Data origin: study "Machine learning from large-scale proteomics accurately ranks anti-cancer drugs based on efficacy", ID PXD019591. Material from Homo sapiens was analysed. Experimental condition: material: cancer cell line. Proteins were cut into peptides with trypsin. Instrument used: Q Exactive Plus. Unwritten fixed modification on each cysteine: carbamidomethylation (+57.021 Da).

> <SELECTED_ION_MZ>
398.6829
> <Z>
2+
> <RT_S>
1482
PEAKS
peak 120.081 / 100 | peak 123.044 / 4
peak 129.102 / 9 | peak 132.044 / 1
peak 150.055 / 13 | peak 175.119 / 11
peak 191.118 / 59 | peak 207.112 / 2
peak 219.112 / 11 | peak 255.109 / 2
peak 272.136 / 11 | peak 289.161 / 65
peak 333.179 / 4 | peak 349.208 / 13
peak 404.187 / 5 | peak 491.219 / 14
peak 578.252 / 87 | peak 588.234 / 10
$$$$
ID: AFSSDNR (prob. 99%)
Modified residues: none
Formula: C32H49N11O13
Backbone bonds with an ion: 5 of 6
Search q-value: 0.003
Source protein: Small ribosomal subunit protein RACK1 (RACK1, P63244)
Protein positions: 112-118
Taxon: Homo sapiens
Observed mass: 795.351 Da
Cleavage: one end was not made by the enzyme
Fragment ions: 175.119 -> y1 | 289.161 -> y2 | 404.187 -> y3 | 491.219 -> y4 | 578.252 -> y5 | 219.112 -> b2 | 272.136 -> y2-NH3 | 191.118 -> a2 | 120.081 -> F immonium